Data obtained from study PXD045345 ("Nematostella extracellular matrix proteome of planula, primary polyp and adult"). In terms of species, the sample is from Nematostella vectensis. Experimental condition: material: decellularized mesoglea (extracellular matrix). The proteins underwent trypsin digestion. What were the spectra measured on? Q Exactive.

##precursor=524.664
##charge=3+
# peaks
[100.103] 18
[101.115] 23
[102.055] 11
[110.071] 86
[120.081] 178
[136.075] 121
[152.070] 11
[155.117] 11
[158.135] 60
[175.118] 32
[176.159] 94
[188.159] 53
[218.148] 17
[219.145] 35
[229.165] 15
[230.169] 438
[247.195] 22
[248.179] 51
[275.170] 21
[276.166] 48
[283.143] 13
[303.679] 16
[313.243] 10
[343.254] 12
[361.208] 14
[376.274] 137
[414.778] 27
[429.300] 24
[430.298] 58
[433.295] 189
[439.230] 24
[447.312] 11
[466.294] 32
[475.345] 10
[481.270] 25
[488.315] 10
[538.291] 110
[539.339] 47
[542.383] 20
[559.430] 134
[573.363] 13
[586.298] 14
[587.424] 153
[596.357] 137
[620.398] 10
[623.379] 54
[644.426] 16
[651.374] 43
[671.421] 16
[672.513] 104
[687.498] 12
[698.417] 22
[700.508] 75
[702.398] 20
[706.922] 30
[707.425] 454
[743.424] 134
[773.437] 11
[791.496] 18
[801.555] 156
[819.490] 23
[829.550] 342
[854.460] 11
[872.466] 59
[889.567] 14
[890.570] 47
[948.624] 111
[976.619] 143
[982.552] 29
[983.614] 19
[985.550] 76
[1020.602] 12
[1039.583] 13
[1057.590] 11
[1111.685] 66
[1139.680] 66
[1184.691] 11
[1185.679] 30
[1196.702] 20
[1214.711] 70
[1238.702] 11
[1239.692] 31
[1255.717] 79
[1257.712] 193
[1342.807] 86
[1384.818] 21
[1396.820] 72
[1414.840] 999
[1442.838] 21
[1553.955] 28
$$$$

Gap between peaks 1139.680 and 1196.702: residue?
Subtraction gives 57.022, which matches the residue mass of glycine (G) (57.021).

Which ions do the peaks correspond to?
y1 (376.27), y2 (433.30), y3 (596.36), y4 (743.42), y5 (872.47), y6 (985.55), b1 (587.42), b2 (700.51), b3 (829.55), b4 (976.62), b5 (1139.68), b6 (1196.70), y5-H2O (854.46), a1 (559.43), a2 (672.51), a3 (801.56), a4 (948.62), a5 (1111.69), E immonium (102.06), F immonium (120.08), Y immonium (136.08), whole tag (230.17)

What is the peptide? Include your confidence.
(+229.16)-K(+229.16)LEFYGK(+229.16)
How sure: confident, 99%
Runners-up: none

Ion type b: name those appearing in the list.
b1, b2, b3, b4, b5 and b6.